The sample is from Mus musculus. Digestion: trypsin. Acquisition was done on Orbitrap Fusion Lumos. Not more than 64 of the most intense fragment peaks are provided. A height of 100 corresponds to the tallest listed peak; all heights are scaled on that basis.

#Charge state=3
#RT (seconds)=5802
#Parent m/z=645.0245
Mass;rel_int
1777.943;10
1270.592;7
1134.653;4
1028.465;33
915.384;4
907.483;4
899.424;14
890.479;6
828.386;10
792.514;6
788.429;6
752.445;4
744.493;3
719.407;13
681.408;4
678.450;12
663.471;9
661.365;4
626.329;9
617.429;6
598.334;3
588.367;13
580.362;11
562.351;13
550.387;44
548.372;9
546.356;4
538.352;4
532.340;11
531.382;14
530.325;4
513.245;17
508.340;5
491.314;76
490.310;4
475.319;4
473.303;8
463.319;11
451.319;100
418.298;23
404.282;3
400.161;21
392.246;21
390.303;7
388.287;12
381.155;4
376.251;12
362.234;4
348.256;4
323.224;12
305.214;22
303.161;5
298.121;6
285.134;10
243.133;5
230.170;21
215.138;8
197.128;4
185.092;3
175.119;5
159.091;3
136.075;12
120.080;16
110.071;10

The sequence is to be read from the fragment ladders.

For precursor m/z 645.0245 and charge 3+: neutral mass 1932.052 Da.

y series read C-terminus first; origin at water plus a proton (19.018):
y1 451.319: +432.301 = K(+304.21)
y2 550.387: +99.068 = V
y3 663.471: +113.084 = L/I
y4 792.514: +129.043 = E
Spacing between the final y ion and MH+: 1140.54 = a gap that this step does not resolve

Start at 1.007 (a proton) and follow the b series from the N-terminus:
b2 285.134: +284.127 = possibly F + H
b3 400.161: +115.027 = D
b4 513.245: +113.084 = L/I
b5 626.329: +113.084 = L/I
b7 828.386: +202.057 = possibly D + S
b8 899.424: +71.038 = A
b9 1028.465: +129.041 = E
b11 1270.592: +242.127 = possibly E + L/I
The gap from the last b ion to the whole peptide (MH+, less water) is 644.46, which corresponds to a gap that this step does not resolve

Given the precursor mass, the b ion at 1028.465 and the y ion at 792.514 break bonds that are 113.09 apart: L/I

Sequence with mass gaps: [284.127 Da]DLL[202.057 Da]AELELVK(+304.21). Leu and Ile weigh the same, so both are written L.

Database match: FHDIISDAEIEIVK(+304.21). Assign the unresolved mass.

284.127 = FH (calculated 284.127)
202.057 = SD (calculated 202.059)
Calculated mass 1932.053 Da; observed 1932.052 Da.

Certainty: 99%
Fragment matches:
- 110.071: imm. H
- 120.080: imm. F
- 285.134: b_2
- 305.214: intact tag
- 400.161: b_3
- 451.319: y_1
- 513.245: b_4
- 550.387: y_2
- 598.334: a_5
- 626.329: b_5
- 663.471: y_3
- 792.514: y_4
- 828.386: b_7
- 899.424: b_8
- 1028.465: b_9
- 1270.592: b_11